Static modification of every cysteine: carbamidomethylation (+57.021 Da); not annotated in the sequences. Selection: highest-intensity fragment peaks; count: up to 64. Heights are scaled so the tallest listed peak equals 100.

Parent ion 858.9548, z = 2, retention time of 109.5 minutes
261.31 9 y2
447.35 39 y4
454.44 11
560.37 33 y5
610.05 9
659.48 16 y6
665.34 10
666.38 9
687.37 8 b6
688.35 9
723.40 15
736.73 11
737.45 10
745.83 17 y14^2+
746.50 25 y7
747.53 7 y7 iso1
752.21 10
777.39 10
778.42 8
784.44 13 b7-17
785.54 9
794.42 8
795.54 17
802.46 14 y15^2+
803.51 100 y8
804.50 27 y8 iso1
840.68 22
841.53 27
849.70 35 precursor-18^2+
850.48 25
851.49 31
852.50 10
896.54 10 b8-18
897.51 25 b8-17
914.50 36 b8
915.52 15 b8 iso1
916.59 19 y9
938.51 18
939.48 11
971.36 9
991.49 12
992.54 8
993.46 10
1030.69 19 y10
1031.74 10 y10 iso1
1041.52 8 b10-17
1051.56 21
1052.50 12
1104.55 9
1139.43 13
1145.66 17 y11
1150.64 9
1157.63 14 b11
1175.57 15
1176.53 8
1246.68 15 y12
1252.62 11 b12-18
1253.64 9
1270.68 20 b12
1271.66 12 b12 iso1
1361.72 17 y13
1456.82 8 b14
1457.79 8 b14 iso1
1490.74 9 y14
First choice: LLEDTDNIGSVLSVNK
Confidence: secure, 99%
Modified residues: none | Chemical formula: C73H125N19O28 | Precursor mass error: +0.5 ppm | Matched intensity: 59% | Bond coverage: 13 of 15 | Protein: 15-hydroxyprostaglandin dehydrogenase [NAD(+)] (A0A8W8HPC3) | Residues: 225-240 | Species: Magallana gigas | Observed mass: 1715.895 Da

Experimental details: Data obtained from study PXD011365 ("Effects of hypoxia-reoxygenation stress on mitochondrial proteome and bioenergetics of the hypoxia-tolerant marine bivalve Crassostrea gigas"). Organism: Magallana gigas. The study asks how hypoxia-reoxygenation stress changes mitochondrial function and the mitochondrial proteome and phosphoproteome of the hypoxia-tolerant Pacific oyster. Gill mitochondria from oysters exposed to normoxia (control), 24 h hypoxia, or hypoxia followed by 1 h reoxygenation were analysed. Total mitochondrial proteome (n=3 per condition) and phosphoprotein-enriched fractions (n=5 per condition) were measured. Protease used: trypsin. The experiment used CID for fragmentation. Expect fragment mass errors of up to 0.5 m/z.